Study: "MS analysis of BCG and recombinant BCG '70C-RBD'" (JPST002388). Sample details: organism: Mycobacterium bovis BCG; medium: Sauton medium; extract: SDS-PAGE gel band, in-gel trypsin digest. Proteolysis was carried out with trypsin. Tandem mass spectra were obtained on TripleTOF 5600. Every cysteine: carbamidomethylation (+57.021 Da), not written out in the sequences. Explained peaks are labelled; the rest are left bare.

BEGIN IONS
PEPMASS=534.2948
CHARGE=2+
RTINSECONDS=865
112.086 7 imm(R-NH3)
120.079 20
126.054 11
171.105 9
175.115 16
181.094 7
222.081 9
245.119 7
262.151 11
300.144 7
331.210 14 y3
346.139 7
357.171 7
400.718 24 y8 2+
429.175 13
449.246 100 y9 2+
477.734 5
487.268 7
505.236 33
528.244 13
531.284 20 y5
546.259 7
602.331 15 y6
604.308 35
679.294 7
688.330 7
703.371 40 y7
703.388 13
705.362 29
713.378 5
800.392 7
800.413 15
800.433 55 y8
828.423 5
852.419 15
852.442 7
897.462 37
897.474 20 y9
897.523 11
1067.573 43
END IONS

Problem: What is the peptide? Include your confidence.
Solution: VAPPTAAEVGR
Match probability: 99%

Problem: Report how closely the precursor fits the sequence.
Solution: Computed m/z 534.2958, giving -1.9 ppm error.

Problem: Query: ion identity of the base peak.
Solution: Ion: y9 2+. m/z: 449.246. Corresponds to the last 9 residues (PPTAAEVGR), charge 2+.

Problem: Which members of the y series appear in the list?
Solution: y3, y5, y6, y7, y8 and y9.